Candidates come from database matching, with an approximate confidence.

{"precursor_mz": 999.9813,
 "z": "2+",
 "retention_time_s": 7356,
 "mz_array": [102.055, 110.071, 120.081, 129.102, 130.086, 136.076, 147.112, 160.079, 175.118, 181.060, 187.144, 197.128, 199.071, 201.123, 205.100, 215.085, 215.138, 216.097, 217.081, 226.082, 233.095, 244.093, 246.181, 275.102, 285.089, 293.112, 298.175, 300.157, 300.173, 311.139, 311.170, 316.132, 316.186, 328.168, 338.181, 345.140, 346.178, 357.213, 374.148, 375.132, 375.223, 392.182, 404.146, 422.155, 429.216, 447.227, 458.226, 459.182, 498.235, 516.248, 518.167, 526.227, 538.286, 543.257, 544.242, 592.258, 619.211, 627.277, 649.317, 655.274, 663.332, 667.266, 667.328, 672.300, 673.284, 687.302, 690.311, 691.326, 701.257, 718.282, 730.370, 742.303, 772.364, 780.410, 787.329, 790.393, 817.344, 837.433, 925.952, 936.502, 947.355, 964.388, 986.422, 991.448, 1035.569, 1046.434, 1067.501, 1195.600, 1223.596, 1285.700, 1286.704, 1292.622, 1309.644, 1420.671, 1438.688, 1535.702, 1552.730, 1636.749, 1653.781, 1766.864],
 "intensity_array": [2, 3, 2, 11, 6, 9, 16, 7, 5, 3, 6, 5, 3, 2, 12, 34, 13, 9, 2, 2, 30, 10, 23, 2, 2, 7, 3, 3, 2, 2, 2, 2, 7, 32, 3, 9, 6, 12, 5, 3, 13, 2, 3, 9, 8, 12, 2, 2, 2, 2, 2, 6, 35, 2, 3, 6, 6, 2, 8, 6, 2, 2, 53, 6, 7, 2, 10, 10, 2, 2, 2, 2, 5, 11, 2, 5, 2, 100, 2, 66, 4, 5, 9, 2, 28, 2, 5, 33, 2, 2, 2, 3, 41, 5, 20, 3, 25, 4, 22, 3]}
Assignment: MTITNENC(cam)VVGIEYEVK [almost certain]
Molecular formula: C85H139N21O30S2
Monoisotopic mass: 1997.9438 Da
Mass error: +2.1 ppm
Intensity explained: 86%
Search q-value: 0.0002
Neutral mass: 1997.948 Da
Assignments:
837.433	y7
936.502	y8
667.328	y5
1309.644	y11
538.286	y4
215.085	b2-H2O
1195.600	y10
328.168	b3-H2O
233.095	b2
1035.569	y9
1552.730	y13
246.181	y2
1653.781	y14
1438.688	y12
147.112	y1
375.223	y3
215.138	internal TI
205.100	a2
447.227	b4
357.213	y3-H2O
129.102	y1-H2O
780.410	y6
690.311	b6
244.093	internal NE
216.097	internal TN
345.140	internal TNE
136.076	imm Y
422.155	internal EYE
649.317	y5-H2O
429.216	b4-H2O
293.112	internal EY
316.186	internal TIT
673.284	b6-NH3
130.086	y1-NH3
187.144	internal TI-CO
672.300	b6-H2O
346.178	b3
964.388	b8
197.128	internal TI-H2O
374.148	internal NC(cam)V
1420.671	y12-H2O
947.355	b8-NH3
1636.749	y14-NH3
300.157	internal GIE
298.175	internal TIT-H2O
544.242	b5-NH3
1535.702	y13-NH3
404.146	internal EYE-H2O
1292.622	y11-NH3
1766.864	y15
226.082	internal NE-H2O
459.182	internal TNEN
787.329	b7-NH3
543.257	b5-H2O
518.167	internal NENC(cam)
925.952	y16-NH3^2
1046.434	b9-NH3
392.182	internal YEV
458.226	internal ITNE
102.055	imm E
275.102	internal EY-H2O

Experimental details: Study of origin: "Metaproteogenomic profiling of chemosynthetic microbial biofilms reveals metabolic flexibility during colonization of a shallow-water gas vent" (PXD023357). Sample details: organism: microbial mat metagenome (Epsilon- and Gammaproteobacteria); material: filamentous microbial biofilm; setting: shallow-water marine gas vent, about 3 m depth; extract: total protein, Laemmli buffer and urea, in-gel trypsin digest; method: label-free nanoLC-MS/MS, C18, Q Exactive HF, data-dependent acquisition. The protease used was trypsin.